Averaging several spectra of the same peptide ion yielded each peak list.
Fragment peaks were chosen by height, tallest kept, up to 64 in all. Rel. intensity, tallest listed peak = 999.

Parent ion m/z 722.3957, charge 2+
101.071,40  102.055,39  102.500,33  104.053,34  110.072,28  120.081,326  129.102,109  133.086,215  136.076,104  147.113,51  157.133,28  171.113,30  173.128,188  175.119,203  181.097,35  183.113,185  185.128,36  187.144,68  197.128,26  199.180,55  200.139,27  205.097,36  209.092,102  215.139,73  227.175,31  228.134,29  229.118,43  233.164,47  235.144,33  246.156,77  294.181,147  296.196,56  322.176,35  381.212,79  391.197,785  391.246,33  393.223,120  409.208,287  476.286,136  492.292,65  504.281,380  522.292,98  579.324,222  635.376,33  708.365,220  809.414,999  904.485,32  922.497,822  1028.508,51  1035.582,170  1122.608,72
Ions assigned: 102.055 [imm E]; 120.081 [imm F]; 175.119 [y1]; 181.097 [a2]; 187.144 [IT-CO internal]; 197.128 [IT-H2O internal]; 199.180 [LI-CO internal]; 209.092 [b2]; 215.139 [IT internal]; 227.175 [LI internal]; 246.156 [y2]; 294.181 [a3]; 322.176 [b3]; 381.212 [a4]; 391.197 [b4-H2O]; 393.223 [y3]; 409.208 [b4]; 492.292 [y4]; 504.281 [b5-H2O]; 522.292 [b5]; 579.324 [y5]; 635.376 [b6]; 708.365 [y6]; 809.414 [y7]; 904.485 [y8-H2O]; 922.497 [y8]; 1035.582 [y9]; 1122.608 [y10]
Interpretation: E(-18.01)PLSLITESVFAR
Est. probability: 99%
Other possibilities: n/a
Mods: cyclisation to pyroglutamate on E1; Order taken from the database: E1-P2

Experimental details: Taxon: Escherichia coli. Fragmented by HCD.